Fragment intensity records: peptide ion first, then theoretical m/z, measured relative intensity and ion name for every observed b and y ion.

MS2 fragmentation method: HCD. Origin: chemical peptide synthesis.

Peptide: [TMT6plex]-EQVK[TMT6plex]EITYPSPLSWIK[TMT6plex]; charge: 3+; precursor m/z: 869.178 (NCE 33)
1156.693|451(y8) 1059.640|98(y7) 972.608|353(y6) 966.048|98(b13^2+) 922.532|118(b12^2+) 831.969|196(y12^2+) 817.464|451(b10^2+) 773.948|137(b9^2+) 762.471|373(y4) 725.421|1000(b8^2+)
675.439|216(y3) 660.382|98(y9^2+) 643.890|882(b7^2+) 593.366|431(b6^2+) 586.340|59(b3) 578.850|157(y8^2+) 536.824|373(b5^2+) 489.360|333(y2) 486.808|196(y6^2+) 472.302|78(b4^2+)
376.276|686(y1) 359.213|59(b1)

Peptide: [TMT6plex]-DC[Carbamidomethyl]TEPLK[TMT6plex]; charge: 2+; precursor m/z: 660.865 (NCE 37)
976.534|250(y6) 945.455|170(b6) 832.371|100(b5) 816.503|120(y5) 735.318|690(b4) 715.455|150(y4) 606.275|120(b3) 586.413|1000(y3) 505.228|170(b2) 489.360|100(y2)
376.276|730(y1) 345.197|640(b1)

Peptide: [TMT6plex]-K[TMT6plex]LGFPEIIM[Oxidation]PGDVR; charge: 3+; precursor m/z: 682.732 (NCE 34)
1243.781|10(b7) 1142.587|20(y10) 1130.697|10(b6) 916.492|10(y8) 904.602|60(b4) 887.005|80(b12^2+) 803.408|30(y7) 757.534|20(b3) 752.454|120(b9^2+) 700.512|10(b2)
690.324|40(y6) 678.936|330(b8^2+) 622.394|330(b7^2+) 587.428|20(b1) 571.797|30(y10^2+) 565.852|330(b6^2+) 543.289|110(y5) 501.331|20(b5^2+) 452.805|330(b4^2+) 379.270|130(b3^2+)
350.760|40(b2^2+) 294.218|30(b1^2+) 274.187|1000(y2) 272.148|10(y5^2+) 175.119|80(y1)

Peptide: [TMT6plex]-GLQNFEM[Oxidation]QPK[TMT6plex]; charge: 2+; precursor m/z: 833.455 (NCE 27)
1193.582|80(b8) 1065.524|40(b7) 918.488|160(b6) 877.465|100(y5) 789.446|130(b5) 748.422|120(y4) 642.377|160(b4) 601.387|120(y3) 528.334|220(b3) 473.328|1000(y2)
400.276|210(b2) 376.276|80(y1) 287.192|90(b1)

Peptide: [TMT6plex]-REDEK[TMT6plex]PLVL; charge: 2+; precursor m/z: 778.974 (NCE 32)
1171.677|50(y8) 1116.641|30(b5) 1042.635|30(y7) 927.608|220(y6) 798.565|160(y5) 759.383|170(b4) 713.427|1000(b8^2+) 663.893|610(b7^2+) 630.341|490(b3) 607.351|70(b6^2+)
558.824|340(b5^2+) 515.314|40(b2) 441.307|40(y4) 386.271|100(b1) 344.254|70(y3) 231.170|20(y2)

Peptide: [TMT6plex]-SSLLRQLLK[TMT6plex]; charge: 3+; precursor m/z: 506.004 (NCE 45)
1140.730|20(b8) 1027.646|20(b7) 886.604|20(y5) 786.503|110(b5) 730.502|160(y4) 630.402|390(b4) 602.444|290(y3) 600.406|60(y8^2+) 570.869|30(b8^2+) 517.318|1000(b3)
514.327|60(b7^2+) 457.785|70(b6^2+) 404.234|640(b2) 393.755|240(b5^2+) 376.276|720(y1) 317.202|170(b1)